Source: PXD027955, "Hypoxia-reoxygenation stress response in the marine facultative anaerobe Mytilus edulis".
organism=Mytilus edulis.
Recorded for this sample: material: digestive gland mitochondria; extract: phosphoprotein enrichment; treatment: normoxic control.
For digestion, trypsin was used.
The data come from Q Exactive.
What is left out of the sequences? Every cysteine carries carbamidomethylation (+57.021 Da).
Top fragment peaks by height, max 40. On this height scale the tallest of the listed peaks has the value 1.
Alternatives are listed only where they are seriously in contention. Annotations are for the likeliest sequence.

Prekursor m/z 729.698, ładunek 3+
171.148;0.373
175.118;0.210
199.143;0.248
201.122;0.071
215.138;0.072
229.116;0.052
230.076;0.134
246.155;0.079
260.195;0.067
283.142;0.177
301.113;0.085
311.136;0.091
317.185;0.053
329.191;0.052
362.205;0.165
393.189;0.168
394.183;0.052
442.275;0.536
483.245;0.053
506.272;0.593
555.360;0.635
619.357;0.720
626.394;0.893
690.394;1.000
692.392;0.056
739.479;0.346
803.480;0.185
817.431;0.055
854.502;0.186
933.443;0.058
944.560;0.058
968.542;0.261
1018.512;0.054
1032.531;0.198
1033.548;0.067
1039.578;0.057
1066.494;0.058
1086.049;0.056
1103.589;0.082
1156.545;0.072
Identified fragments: {"175.118": "y1 +R", "246.155": "y2 +A", "393.189": "y3 +M[Oxidation]", "506.272": "y4 +L", "619.357": "y5 +L", "690.394": "y6 +A", "803.480": "y7 +L", "1103.589": "y10 +AND", "199.143": "b2 +VV", "362.205": "b3 +Y", "329.191": "y3-CH4SO", "442.275": "y4-CH4SO", "555.360": "y5-CH4SO", "626.394": "y6-CH4SO", "739.479": "y7-CH4SO", "854.502": "y8-CH4SO", "968.542": "y9-CH4SO", "1039.578": "y10-CH4SO", "171.148": "a2", "201.122": "internal DL-CO", "229.116": "internal DL", "230.076": "internal ND", "283.142": "internal YF-CO", "301.113": "internal AND", "311.136": "internal YF"}
Best hit: VVYFTNSGSEANDLALLM[Oxidation]AR
P(correct): 99%
Competing matches: n/a
Modifications: oxidation on M18
Chemical formula: C95H151N25O32S
Calculated mass: 2186.0678 Da
Cleavages seen: 10 of 19
Species: Mytilus edulis
Measured neutral mass: 2186.072 Da
Order not fixed by the main ion series: F4-E10, A11-D13